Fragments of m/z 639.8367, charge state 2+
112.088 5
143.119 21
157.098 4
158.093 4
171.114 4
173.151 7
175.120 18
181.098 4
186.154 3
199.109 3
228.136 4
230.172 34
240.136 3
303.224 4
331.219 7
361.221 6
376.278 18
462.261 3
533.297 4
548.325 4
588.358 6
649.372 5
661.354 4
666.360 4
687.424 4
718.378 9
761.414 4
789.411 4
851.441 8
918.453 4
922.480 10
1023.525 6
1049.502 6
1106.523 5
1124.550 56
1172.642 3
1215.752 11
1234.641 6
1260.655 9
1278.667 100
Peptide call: [+229.1629]-TMAQGAESVR
Confidence in the match: firm, 99%
Other candidates: n/a
Cleavages seen: 8 of 9
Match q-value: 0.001
Source protein: Cytosine deaminase (codA, Q0K0U6)
Species: Cupriavidus necator
Residues whose order the peaks leave open: S8-V9
Assigned peaks: Imm-R-NH3 112.09, y1-NH3 158.09, y1 175.12, whole tag 230.17, a1 303.22, b1 331.22, y3 361.22, b2 462.26, b3 533.30, b4 661.35, b5 718.38, b6 789.41, b7 918.45, parent 1278.67

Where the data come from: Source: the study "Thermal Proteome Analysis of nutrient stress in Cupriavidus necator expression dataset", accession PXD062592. The sample analysed here came from Cupriavidus necator H16. Cleavage enzyme: trypsin. MS used: Q Exactive. The software merged each recognised isotope cluster into one peak at charge 1.